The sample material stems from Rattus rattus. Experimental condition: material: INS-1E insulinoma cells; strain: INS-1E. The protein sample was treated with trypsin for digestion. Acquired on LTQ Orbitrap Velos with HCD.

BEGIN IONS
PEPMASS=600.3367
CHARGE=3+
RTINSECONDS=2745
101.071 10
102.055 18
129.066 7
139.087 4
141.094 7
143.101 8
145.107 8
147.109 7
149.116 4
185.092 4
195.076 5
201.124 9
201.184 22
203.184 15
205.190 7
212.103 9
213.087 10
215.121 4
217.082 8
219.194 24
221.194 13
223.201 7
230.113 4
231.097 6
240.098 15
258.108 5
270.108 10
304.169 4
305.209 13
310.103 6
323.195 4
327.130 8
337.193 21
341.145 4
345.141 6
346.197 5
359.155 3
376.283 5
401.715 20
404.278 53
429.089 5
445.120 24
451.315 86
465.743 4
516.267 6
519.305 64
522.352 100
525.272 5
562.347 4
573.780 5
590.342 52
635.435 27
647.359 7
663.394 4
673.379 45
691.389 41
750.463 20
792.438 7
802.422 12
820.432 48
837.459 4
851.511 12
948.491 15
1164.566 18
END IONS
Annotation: 451.315: y1 +K(itraq8), 522.352: y2 +A, 635.435: y3 +L, 750.463: y4 +D, 851.511: y5 +T, 404.278: b1 +(itraq8)-V, 519.305: b2 +D, 590.342: b3 +A, 691.389: b4 +T, 820.432: b5 +E, 948.491: b6 +Q, 1164.566: b8 +TD, 673.379: b4-H2O, 802.422: b5-H2O, 376.283: a1, 562.347: a3, 663.394: a4, 792.438: a5, 212.103: internal QT-H2O, 213.087: internal TE-H2O, 217.082: internal TD, 230.113: internal QT, 231.097: internal TE, 240.098: internal EQ-H2O, 258.108: internal EQ, 327.130: internal QTD-H2O, 341.145: internal TEQ-H2O, 345.141: internal QTD, 359.155: internal TEQ, 101.071: Q immonium, 102.055: E immonium, 305.209: whole tag
Call: (itraq8)-VDATEQTDLAK(itraq8)
Estimated confidence: high
Elemental formula: C63[13C]14H131N19[15N]2O27 | Calculated monoisotopic mass: 1797.9934 Da | Error: -2.8 ppm | Intensity explained: 72% | Bonds covered: 10 of 10 | From protein: Protein disulfide-isomerase A4 (Pdia4, P38659) | Location: 233-243 | Residues whose order the peaks leave open: none